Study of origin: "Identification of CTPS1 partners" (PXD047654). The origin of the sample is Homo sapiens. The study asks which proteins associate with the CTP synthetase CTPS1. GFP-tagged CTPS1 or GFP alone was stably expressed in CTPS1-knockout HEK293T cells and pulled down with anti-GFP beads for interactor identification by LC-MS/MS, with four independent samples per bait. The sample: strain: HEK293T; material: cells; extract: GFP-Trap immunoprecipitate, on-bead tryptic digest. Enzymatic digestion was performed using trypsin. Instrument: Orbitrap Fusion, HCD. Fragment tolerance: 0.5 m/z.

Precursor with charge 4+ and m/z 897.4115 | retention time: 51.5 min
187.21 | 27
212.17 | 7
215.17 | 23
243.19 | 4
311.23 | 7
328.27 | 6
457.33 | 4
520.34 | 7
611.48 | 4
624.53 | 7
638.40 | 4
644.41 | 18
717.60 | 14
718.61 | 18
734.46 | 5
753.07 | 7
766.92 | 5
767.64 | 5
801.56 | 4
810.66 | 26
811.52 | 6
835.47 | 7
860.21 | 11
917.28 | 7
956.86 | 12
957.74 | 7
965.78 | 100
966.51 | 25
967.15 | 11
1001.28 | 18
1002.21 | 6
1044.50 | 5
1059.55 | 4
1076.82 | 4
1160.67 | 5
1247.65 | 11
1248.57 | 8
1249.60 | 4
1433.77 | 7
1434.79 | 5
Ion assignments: [(520.34, "y6+"), (734.46, "y8+"), (835.47, "y9+"), (1059.55, "y11+"), (1247.65, "y13+"), (624.53, "y13++"), (1433.77, "y15+"), (717.60, "y15++"), (766.92, "y16++"), (810.66, "y17++"), (860.21, "y18++"), (917.28, "y19++"), (965.78, "y20++"), (644.41, "y20+++"), (1001.28, "y21++"), (1076.82, "y22++"), (1044.50, "y31+++"), (215.17, "b2+"), (328.27, "b3+"), (457.33, "b4+"), (718.61, "b13++"), (801.56, "y17-H2O++"), (187.21, "a2+"), (956.86, "y20-H2O++ or y20-NH3++"), (1248.57, "y13+ isotope"), (1434.79, "y15+ isotope")]
Putative peptide: TLLEGEESRM[Oxidation]SGEC[Trioxidation]APNVSVSVSTSHTTISGGGSR
Probability correct: 85%
Modifications: oxidation on M10 and trioxidation on C14
Precursor error: +0.3 ppm
Matched intensity: 79%
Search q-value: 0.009
Source protein: Keratin, type II cytoskeletal 1 (KRT1, P04264)
Location: 484-518